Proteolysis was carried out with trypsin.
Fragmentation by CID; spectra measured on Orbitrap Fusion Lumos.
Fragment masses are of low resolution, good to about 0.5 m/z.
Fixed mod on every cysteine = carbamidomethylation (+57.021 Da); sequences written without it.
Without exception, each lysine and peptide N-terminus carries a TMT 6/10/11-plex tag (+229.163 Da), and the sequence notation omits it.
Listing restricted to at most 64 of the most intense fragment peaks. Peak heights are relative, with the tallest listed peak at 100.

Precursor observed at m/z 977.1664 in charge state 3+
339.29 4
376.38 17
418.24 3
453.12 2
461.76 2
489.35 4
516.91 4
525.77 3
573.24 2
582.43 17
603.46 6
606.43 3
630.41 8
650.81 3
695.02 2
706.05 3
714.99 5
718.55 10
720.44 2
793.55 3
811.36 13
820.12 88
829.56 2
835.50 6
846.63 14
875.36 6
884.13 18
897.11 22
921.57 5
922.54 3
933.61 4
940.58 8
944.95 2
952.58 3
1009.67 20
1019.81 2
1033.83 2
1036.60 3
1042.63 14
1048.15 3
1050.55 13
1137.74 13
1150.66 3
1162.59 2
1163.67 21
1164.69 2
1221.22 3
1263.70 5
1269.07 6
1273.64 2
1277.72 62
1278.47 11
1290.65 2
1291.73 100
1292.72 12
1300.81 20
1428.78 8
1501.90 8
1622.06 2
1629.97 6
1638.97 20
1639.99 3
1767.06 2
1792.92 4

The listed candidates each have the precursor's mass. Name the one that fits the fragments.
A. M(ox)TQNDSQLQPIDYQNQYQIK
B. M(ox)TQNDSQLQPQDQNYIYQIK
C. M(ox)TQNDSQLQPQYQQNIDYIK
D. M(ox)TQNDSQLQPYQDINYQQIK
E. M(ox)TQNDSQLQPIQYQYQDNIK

Answer: E, M(ox)TQNDSQLQPIQYQYQDNIK. b and y ions matched to peaks: 20 for A, 16 for B, 16 for C, 16 for D and 28 for E.

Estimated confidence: high, 99%
Ion assignments: {"b9": 1291.73, "y11^2": 820.12, "b13^2": 897.11, "b8": 1163.67, "y11": 1638.97, "y6": 1009.67, "y8": 1300.81, "y12^2": 884.13, "y1": 376.38, "b8^2": 582.43, "b15^2": 1042.63, "y5": 846.63, "y11-H2O^2 or y11-NH3^2": 811.36, "y7": 1137.74, "b7": 1050.55, "b9 13C": 1292.72, "y4": 718.55, "b11": 1501.90, "y13^2": 940.58, "y9": 1428.78, "y3": 603.46, "b12": 1629.97, "b5": 835.50, "a9": 1263.70, "y9^2": 714.99, "y2": 489.35, "b13": 1792.92, "b6": 922.54, "y11 13C": 1639.99, "b18^2": 1221.22, "b3": 606.43, "y15^2": 1048.15, "b10^2": 695.02, "b8 13C": 1164.69, "y12": 1767.06, "y17^2": 1162.59, "b9-H2O": 1273.64, "b4": 720.44}